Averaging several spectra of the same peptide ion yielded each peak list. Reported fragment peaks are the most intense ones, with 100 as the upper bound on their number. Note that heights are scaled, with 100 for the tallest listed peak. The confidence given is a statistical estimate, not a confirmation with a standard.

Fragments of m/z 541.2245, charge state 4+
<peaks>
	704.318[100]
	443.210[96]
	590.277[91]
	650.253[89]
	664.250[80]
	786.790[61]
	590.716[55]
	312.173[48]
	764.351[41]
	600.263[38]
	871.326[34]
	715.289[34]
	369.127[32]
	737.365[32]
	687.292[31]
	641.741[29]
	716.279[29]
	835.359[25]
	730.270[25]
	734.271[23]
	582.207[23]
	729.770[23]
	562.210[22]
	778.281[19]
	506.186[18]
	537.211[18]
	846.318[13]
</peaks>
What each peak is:
312.17 → y_2 +HR
443.21 → y_3 +M
590.28 → y_4 +F
704.32 → y_5 +N
835.36 → y_6 +M
369.13 → b_3 +C[Carbamidomethyl]AH
506.19 → b_4 +H
734.27 → b_6 +NN
871.33 → b_7 +H
562.21 → b_9^2 +HD
590.72 → b_10^2 +G
664.25 → b_11^2 +F
729.77 → b_12^2 +M
786.79 → b_13^2 +N
687.29 → y_5-NH3
582.21 → b_10-NH3^2
778.28 → b_13-NH3^2
730.27 → b_12^2 iso1
Best hit: C[Carbamidomethyl]AHHNNHHDGFMNFMHR
Probability correct: 0.99
Monoisotopic mass: 2160.8690 Da
Matched intensity: 71%
Stretches of unproven order: C1-H3, H8-D9, H16-R17

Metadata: Origin (species): Zea mays. The method of fragmentation was CID.